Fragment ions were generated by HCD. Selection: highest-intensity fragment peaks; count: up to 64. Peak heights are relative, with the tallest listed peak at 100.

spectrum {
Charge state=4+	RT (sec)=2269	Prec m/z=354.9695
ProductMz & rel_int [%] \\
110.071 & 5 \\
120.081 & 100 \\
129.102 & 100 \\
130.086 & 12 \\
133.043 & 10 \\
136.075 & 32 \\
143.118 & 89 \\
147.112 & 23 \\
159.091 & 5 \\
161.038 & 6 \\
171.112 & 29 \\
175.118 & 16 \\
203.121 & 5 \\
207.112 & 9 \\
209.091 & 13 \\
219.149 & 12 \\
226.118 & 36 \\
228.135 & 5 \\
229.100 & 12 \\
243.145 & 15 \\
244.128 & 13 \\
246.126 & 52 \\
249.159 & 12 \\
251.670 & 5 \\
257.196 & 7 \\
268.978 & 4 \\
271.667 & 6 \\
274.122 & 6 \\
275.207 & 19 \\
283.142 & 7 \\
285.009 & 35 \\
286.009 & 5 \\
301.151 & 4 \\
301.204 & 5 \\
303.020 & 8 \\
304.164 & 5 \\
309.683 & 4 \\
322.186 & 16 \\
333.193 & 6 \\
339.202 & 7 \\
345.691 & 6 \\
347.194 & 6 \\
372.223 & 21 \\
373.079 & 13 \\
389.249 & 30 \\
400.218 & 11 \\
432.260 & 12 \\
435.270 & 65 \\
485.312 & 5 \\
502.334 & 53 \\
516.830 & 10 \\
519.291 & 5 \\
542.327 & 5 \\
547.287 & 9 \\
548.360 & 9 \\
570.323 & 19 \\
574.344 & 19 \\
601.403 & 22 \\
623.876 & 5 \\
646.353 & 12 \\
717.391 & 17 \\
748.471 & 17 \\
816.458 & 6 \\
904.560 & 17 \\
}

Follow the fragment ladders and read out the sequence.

The precursor is at m/z 354.9695, its charge is 4+, and its neutral mass is 1415.849 Da.

We read the y series from the C-terminus, starting from water plus a proton (19.018):
y1 147.112: +128.094 = K
y2 275.207: +128.095 = K
y3 389.249: +114.042 = N
y4 502.334: +113.085 = L/I
y5 601.403: +99.069 = V
y6 748.471: +147.068 = F
y 904.560: +156.089 = tentatively R, or G + V, order unknown
Interval from the last y ion to the full peptide (MH+): 512.30 = a gap, left open

b series, read from the N-terminus, beginning at a proton (1.007):
b2 171.112: +170.105 = tentatively A + V, or G + L/I, order unknown
b 570.323: +399.211 = a gap, left open
b 816.458: +246.135 = tentatively F + V, order unknown

Joining the ladders at b 171.112 and y 904.560: 342.19 = tentatively R + W, order unknown
Joining the ladders at b 570.323 and y 904.560: 57.02 = G
Joining the ladders at b 570.323 and y 748.471: 99.07 = V

That gives <gap 170.105><gap 342.19>GVFVLNKK; these steps do not settle the rest. I and L are not distinguished.

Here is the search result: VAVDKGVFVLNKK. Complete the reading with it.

The gap of 170.105 is VA, calculated 170.106.
The gap of 342.19 is VDK, calculated 342.190.
Peptide mass: 1415.850 Da (calculated).

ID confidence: 0.99
Explained peaks: y1-H2O 129.102 | imm F 120.081 | a2 143.118 | y4 502.334 | y3 389.249 | b2 171.112 | y1 147.112 | y5 601.403 | y3-NH3 372.223 | b6 570.323 | y10 2+ 574.344 | y2 275.207 | y8 904.560 | y6 748.471 | internal NK 243.145 | internal DK 244.128 | internal KGVF 432.260 | y1-NH3 130.086 | b8-NH3 2+ 400.218 | y9 2+ 516.830 | y2-H2O 257.196 | b8 816.458 | y4 2+ 251.670 | a6 542.327 | y11 2+ 623.876 | y4-NH3 485.312 | y5 2+ 301.204 | internal LN 228.135 | internal GVF 304.164 | internal DKG 301.151